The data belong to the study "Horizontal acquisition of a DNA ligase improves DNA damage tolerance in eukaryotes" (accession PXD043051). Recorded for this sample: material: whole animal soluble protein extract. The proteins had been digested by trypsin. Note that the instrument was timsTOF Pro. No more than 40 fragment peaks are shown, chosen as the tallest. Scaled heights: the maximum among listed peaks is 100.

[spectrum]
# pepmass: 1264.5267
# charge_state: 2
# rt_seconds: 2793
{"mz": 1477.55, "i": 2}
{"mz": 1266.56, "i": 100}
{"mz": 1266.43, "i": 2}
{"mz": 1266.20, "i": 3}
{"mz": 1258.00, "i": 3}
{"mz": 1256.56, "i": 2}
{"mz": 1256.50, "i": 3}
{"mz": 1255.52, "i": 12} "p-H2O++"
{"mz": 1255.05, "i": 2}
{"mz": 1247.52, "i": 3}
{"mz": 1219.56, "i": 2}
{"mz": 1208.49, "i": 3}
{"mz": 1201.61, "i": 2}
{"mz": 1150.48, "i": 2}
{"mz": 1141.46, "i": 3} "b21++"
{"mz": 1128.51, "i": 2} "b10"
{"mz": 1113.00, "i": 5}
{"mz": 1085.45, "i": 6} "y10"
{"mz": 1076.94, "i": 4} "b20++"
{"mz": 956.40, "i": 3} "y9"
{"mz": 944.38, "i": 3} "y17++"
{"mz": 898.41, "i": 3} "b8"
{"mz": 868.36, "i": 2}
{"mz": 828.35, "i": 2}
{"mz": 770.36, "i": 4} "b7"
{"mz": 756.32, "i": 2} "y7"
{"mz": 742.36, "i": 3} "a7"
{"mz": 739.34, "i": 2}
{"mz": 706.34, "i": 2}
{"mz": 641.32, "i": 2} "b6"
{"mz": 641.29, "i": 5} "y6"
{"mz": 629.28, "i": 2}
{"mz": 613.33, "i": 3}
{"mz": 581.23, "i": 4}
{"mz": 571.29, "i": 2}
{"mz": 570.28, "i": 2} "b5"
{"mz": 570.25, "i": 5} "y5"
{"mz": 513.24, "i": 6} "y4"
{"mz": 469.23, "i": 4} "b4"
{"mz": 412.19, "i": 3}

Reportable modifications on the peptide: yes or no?
No reportable modification.

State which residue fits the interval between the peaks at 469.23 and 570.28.
A residue mass of 101.05, that of threonine (T), matches the observed gap of 101.05.

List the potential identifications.
1. IPEETAEQTEEADEEADAGHEDL (confidence 99%)

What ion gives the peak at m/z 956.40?
You are looking at y9 at m/z 956.40, which corresponds to the last 9 residues (EADAGHEDL), charge 1+.